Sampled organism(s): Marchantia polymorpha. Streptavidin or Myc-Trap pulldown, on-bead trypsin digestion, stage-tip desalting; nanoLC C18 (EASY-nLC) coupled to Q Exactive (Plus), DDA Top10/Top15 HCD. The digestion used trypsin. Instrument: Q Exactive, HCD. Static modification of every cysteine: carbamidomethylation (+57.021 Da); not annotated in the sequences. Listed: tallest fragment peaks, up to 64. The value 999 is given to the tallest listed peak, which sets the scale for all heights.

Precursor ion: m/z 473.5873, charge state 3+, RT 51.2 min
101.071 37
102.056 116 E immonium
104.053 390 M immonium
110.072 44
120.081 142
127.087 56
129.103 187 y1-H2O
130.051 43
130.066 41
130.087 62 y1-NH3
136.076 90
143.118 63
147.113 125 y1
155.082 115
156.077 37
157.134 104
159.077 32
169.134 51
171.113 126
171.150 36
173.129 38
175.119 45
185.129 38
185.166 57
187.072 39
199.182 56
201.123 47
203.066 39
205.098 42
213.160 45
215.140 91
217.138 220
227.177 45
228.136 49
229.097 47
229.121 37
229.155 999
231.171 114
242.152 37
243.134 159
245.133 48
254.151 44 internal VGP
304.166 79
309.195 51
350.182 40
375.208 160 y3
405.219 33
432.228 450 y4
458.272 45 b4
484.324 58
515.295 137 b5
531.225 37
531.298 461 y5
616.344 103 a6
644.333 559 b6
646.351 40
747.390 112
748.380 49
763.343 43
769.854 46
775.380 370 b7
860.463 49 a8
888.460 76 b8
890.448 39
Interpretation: RVTTGEMIVGPMK
How sure: moderate
Other possibilities: RVTTGEMLVGPMK (very weak)
Leucine and isoleucine cannot be told apart here.